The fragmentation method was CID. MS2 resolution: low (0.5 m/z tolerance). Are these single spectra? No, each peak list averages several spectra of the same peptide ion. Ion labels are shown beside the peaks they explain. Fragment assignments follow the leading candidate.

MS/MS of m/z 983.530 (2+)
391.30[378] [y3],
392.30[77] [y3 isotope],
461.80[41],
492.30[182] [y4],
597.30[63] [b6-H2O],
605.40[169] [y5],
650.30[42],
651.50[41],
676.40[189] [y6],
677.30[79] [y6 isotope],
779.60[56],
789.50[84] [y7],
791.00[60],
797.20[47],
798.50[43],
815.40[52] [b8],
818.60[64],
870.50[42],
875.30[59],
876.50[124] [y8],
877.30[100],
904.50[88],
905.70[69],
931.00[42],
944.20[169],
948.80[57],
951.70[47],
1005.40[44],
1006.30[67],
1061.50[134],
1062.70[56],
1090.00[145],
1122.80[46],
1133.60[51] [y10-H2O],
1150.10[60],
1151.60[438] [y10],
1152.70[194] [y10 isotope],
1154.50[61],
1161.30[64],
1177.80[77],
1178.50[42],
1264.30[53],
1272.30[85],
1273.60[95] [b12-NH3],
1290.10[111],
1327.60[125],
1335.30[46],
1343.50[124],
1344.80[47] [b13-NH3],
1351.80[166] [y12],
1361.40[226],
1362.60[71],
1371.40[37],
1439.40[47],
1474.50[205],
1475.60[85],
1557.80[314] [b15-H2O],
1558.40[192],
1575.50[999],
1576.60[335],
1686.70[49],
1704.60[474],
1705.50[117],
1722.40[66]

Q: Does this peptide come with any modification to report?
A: The answer is no.

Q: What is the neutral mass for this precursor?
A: Mass (neutral) 1965.045 Da, computed as (m/z − 1.00728) × 2.

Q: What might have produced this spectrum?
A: ALEATESLFQSLALTFPK
Reliability: confident

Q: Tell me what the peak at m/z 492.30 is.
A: m/z 492.30 = y4; the last 4 residues (TFPK), charge 1+.